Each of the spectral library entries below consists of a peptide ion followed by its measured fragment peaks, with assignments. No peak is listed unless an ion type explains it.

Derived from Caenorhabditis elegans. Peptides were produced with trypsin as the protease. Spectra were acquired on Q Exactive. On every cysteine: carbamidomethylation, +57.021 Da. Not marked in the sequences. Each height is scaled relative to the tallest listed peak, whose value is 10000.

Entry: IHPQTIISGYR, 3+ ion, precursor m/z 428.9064
110.072 = 1503 Imm-H
136.076 = 10000 Imm-Y
175.119 = 2272 y1
226.119 = 1086 internal-PQ
251.150 = 1899 b2
280.152 = 691 b5-H2O 2+
309.156 = 2142 internal-PQT-H2O
327.167 = 1787 internal-PQT
395.202 = 1591 y3
440.251 = 545 internal-PQTI
465.209 = 729 y4-NH3
476.262 = 652 b4
482.236 = 7368 y4
559.297 = 1600 b5-H2O
577.308 = 2415 b5
595.319 = 5562 y5
690.394 = 666 b6
Chance of being right: 0.99

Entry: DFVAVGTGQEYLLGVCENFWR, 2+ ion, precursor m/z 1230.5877
175.119 = 659 y1
235.107 = 1011 a2
263.103 = 5161 b2
362.172 = 6396 b3
433.209 = 5254 b4
911.378 = 4395 y6
1010.452 = 1122 y7
1067.467 = 10000 y8
1180.550 = 5308 y9
1293.638 = 1547 y10
1456.696 = 1555 y11
1928.888 = 1136 y16
2098.998 = 1266 y18
Chance of being right: 0.99

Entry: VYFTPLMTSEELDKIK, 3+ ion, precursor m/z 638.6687
136.076 = 8931 Imm-Y
147.113 = 934 y1
183.149 = 1781 internal-PL-CO
211.145 = 2363 internal-PL
221.128 = 1475 internal-FT-CO
235.144 = 9155 a2
249.124 = 1294 internal-FT
260.196 = 755 y2
263.138 = 2979 b2
283.144 = 1139 internal-YF-CO
311.139 = 947 internal-YF
342.185 = 785 internal-PLM
388.292 = 1183 y3
412.186 = 438 internal-YFT
443.230 = 393 internal-TPLM
503.319 = 365 y4
616.407 = 607 y5
653.849 = 807 y11 2+
693.372 = 1447 y12-H2O 2+
702.377 = 10000 y12 2+
745.447 = 753 y6
752.897 = 1815 y13 2+
817.421 = 391 y14-H2O 2+
826.437 = 1230 y14 2+
874.484 = 975 y7
961.513 = 1945 y8
1062.568 = 3848 y9
1193.603 = 3101 y10
1306.685 = 688 y11
1403.760 = 1752 y12
Chance of being right: 0.99